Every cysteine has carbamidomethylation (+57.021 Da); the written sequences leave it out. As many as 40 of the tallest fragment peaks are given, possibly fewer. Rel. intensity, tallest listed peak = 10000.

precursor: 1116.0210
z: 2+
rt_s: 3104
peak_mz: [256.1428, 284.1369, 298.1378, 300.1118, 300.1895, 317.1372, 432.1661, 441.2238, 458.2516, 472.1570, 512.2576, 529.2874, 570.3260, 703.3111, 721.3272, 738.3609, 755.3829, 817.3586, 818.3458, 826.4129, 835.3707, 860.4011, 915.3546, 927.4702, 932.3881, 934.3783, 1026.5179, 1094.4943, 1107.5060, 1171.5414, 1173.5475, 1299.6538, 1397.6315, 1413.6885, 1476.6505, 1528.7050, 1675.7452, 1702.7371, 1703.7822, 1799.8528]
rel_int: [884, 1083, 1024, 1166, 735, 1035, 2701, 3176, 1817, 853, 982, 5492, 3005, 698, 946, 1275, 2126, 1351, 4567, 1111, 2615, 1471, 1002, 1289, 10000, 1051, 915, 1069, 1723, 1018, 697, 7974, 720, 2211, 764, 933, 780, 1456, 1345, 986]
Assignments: internal PW-CO (256.1428); internal PW (284.1369); internal APE (298.1378); b2-NH3 (300.1118); b2 (317.1372); b3 (432.1661); y3-NH3 (441.2238); y3 (458.2516); b4-NH3 (472.1570); y4-NH3 (512.2576); y4 (529.2874); b6 (703.3111); y6-NH3 (738.3609); y6 (755.3829); b7 (817.3586); y7 (826.4129); b8-NH3 (915.3546); y8 (927.4702); b8 (932.3881); y9 (1026.5179); prec-NH3^2 (1107.5060); y11 (1299.6538); y12-NH3 (1397.6315); b13 (1476.6505); y13 (1528.7050); b15 (1702.7371); y16 (1799.8528)
Candidate: CRDGLTNN(deam)CIVTAPEAPWR, leaning, 80%; else CRDGLTN(deam)NCIVTAPEAPWR, doubtful, 20%
Species: Leishmania mexicana
Observed mass: 2230.027 Da

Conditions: Sample source (organism): Leishmania mexicana MHOM/GT/2001/U1103. Experimental condition: strain: MHOM/GT/2001/U1103 Cas9 T7; material: flagellar skeletons (axonemes) of promastigotes; genotype: parental (Cas9 T7); extract: detergent- and salt-insoluble flagellar skeleton fraction. Digestion protease: trypsin. Measured on Q Exactive (HCD).